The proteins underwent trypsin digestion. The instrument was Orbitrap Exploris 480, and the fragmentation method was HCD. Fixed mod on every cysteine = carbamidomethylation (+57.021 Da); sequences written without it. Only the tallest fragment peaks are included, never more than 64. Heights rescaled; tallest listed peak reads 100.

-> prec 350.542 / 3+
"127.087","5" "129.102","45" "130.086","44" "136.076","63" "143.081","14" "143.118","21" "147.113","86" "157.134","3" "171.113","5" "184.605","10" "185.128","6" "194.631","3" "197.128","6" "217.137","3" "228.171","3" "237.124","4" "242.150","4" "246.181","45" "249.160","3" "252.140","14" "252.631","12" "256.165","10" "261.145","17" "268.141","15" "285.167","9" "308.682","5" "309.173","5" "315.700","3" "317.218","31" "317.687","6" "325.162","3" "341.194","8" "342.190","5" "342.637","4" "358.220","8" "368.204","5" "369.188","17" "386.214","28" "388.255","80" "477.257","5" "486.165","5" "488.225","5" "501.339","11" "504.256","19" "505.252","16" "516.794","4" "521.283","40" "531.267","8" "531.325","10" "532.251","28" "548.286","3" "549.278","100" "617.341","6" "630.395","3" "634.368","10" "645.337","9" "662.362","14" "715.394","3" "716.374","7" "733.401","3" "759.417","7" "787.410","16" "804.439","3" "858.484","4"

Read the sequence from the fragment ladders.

Precursor (3+) at m/z 350.542: neutral mass 1048.604 Da.

y ladder, read from the C-terminal end, beginning with water plus a proton (19.018):
y1 147.113: +128.095 = K
y2 246.181: +99.068 = V
y3 317.218: +71.037 = A
y4 388.255: +71.037 = A
y5 501.339: +113.084 = L/I
Interval from the last y ion to the full peptide (MH+): 548.27 = an unread stretch

b series (read from the N-terminus; start 1.007, a proton):
b2 285.167: +284.160 = a gap that could be Q + R
b3 386.214: +101.047 = T
b4 549.278: +163.064 = Y
b5 662.362: +113.084 = L/I
b6 733.401: +71.039 = A
b7 804.439: +71.038 = A
From the last b ion to the whole peptide (MH+, less water): 227.16 = a gap that could be K + V

Together the steps give {284.160}TYLAAVK, with each open stretch written as its mass. I and L are not distinguished.

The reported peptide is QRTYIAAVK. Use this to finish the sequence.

284.160: QR, 284.160 by calculation
The whole peptide comes to 1048.603 Da, against 1048.604 measured.

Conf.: 0.99
Fragment annotation: 129.102 (y1-H2O) | 130.086 (y1-NH3) | 136.076 (imm. Y) | 143.081 (internal AA) | 143.118 (internal AV-CO) | 147.113 (y1) | 157.134 (internal IA-CO) | 171.113 (internal AV) | 184.605 (b3-H2O^2+) | 185.128 (internal IA) | 194.631 (y4^2+) | 228.171 (y2-H2O) | 242.150 (internal AAV) | 246.181 (y2) | 256.165 (internal IAA) | 268.141 (b2-NH3) | 285.167 (b2) | 317.218 (y3) | 358.220 (a3) | 368.204 (b3-H2O) | 369.188 (b3-NH3) | 386.214 (b3) | 388.255 (y4) | 501.339 (y5) | 521.283 (a4) | 531.267 (b4-H2O) | 532.251 (b4-NH3) | 549.278 (b4) | 634.368 (a5) | 645.337 (b5-NH3) | 662.362 (b5) | 715.394 (b6-H2O) | 716.374 (b6-NH3) | 733.401 (b6) | 787.410 (b7-NH3) | 804.439 (b7)